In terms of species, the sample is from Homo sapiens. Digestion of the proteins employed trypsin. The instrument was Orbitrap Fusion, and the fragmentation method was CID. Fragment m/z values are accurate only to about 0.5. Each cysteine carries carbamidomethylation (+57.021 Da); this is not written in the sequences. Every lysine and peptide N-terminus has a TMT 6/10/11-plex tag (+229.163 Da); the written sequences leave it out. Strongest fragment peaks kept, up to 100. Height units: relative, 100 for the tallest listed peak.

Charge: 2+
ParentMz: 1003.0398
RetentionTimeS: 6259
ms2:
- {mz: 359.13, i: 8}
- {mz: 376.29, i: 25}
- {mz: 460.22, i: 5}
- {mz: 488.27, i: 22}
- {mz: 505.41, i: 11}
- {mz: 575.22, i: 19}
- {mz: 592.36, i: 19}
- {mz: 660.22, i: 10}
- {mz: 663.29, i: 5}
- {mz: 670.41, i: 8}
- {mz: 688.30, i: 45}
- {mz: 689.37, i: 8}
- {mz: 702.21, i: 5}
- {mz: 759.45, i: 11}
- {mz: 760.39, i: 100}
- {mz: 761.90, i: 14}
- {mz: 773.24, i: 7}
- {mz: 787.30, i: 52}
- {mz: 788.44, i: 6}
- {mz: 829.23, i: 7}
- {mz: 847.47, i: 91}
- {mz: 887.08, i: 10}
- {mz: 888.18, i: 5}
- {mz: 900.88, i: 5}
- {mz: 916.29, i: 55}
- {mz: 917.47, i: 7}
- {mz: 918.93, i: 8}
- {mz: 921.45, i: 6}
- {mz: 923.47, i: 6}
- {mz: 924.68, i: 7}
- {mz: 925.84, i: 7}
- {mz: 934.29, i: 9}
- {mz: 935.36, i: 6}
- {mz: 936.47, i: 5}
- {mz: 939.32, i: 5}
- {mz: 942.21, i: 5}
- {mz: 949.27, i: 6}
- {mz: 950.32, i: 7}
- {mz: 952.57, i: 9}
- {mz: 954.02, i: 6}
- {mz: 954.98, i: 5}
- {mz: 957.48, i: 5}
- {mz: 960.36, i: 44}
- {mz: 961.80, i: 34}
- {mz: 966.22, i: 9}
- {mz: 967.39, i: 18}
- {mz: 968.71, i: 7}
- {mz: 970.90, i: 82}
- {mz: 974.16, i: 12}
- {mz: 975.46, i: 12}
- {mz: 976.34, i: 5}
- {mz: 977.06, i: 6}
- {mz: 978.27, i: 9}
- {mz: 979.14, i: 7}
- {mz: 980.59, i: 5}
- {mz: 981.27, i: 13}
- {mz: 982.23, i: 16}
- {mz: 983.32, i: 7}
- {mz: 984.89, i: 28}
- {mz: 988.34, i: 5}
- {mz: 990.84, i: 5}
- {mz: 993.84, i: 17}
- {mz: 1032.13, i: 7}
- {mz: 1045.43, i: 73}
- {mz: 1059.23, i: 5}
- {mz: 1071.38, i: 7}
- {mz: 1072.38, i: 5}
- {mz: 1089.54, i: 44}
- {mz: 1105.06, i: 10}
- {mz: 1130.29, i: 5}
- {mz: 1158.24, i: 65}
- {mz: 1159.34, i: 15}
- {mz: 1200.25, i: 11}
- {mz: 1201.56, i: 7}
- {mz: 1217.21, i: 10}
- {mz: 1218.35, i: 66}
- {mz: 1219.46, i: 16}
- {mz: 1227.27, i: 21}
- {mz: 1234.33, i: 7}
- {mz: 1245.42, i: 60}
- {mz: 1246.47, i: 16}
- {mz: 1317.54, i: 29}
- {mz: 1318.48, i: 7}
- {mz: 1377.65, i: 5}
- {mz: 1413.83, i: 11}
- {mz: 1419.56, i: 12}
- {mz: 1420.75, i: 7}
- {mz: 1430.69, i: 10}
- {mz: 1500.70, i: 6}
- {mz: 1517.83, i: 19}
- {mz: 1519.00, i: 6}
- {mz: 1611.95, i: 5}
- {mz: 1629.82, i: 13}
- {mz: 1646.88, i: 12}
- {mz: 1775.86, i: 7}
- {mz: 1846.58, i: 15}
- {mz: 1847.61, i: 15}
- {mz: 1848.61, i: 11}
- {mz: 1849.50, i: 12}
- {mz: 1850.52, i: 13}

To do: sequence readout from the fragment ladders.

Charge 2+ and m/z 1003.0398 put the neutral mass of the precursor at 2004.065 Da.

Take water plus a proton (19.018) as the start and read the y series from the C-terminus:
y1 376.29: +357.27 = K(+229.16)
y2 505.41: +129.12 = E
y3 592.36: +86.95 = S
y4 663.29: +70.93 = A
y5 760.39: +97.10 = P
y6 847.47: +87.08 = S
y7 960.36: +112.89 = L/I
y8 1089.54: +129.18 = E
y9 1218.35: +128.81 = E
y10 1317.54: +99.19 = V
y11 1430.69: +113.15 = L/I
y12 1517.83: +87.14 = S
y13 1646.88: +129.05 = E
Final y -> MH+: 358.19 = E with the terminal +229.16

b series | from N-terminus | start H+ (1.007):
b1 359.13: +358.12 = E with the terminal +229.16
b2 488.27: +129.14 = E
b3 575.22: +86.95 = S
b4 688.30: +113.08 = L/I
b5 787.30: +99.00 = V
b6 916.29: +128.99 = E
b7 1045.43: +129.14 = E
b9 1245.42: +199.99 = possibly A + E, or L/I + S, or T + V (order not shown)
b? 1629.82: +384.40 = a gap (residues unknown)
From: last b ion; to: whole peptide (MH+ - H2O); difference: 357.24 = K(+229.16)

Answer: the peptide is EESLVEELSPASEK, with calculated mass 2004.067 Da. The masses do not tell L from I, so that choice is not read from the ladders.

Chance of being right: 99%
Assignments:
mz,ion
359.13,b1
376.29,y1
460.22,a2
488.27,b2
505.41,y2
575.22,b3
592.36,y3
660.22,a4
663.29,y4
670.41,b4-18
688.30,b4
689.37,b4+i
759.45,a5 or y12^2
760.39,y5
787.30,b5
788.44,b5+i
847.47,y6
916.29,b6
917.47,b6+i
960.36,y7
993.84,prec-18^2
1045.43,b7
1071.38,y8-18
1072.38,y8-18+i
1089.54,y8
1201.56,y9-17
1218.35,y9
1219.46,y9+i
1245.42,b9
1246.47,b9+i
1317.54,y10
1318.48,y10+i
1413.83,b11 or y11-17
1430.69,y11
1517.83,y12
1519.00,y12+i
1629.82,b13
1646.88,y13